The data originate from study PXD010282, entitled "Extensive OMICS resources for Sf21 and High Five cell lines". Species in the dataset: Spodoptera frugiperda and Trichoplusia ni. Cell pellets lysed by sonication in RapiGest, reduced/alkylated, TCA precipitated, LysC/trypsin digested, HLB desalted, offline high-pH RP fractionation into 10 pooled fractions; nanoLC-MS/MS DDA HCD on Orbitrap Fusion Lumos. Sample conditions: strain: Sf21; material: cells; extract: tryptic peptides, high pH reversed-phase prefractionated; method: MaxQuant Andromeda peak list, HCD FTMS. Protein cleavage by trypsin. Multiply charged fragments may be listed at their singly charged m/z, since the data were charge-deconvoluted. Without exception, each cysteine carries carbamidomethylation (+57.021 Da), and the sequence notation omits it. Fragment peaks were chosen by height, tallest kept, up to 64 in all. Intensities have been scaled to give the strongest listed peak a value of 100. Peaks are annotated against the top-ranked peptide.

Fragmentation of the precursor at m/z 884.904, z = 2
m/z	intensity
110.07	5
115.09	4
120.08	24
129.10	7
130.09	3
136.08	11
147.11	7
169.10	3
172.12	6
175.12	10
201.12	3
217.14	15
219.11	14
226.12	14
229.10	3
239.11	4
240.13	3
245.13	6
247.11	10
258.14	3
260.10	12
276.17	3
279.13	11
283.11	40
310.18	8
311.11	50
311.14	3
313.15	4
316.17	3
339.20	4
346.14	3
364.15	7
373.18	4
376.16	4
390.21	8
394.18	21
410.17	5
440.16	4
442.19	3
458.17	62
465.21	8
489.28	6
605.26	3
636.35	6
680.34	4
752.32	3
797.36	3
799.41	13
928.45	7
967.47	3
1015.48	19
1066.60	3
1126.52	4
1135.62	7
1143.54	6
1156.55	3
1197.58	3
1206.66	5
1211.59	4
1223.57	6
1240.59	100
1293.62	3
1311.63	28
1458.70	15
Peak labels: imm. F (120.08), imm. Y (136.08), AP internal (169.10), y1+ (175.12), FA internal (219.11), PQ internal (226.12), b2-CH4SO+ (247.11), y2+ (276.17), a2+ (283.11), b2+ (311.11), YF internal (311.14), PQS internal (313.15), y3-NH3+ (373.18), y3+ (390.21), b3-CH4SO+ (394.18), b3-H2O+ (440.16), PQSE internal (442.19), b3+ (458.17), b4-CH4SO+ (465.21), y4+ (489.28), PQSEY internal (605.26), y5+ (636.35), PQSEYF internal (752.32), y6+ (799.41), y7+ (928.45), y8+ (1015.48), y9-NH3+ (1126.52), y9+ (1143.54), y10-NH3+ (1223.57), y10+ (1240.59), y11-H2O+ (1293.62), y11+ (1311.63), y12+ (1458.70)
ID: M[Oxidation]YFAPQSEYFVNTR [0.99]
Intensity explained: 76%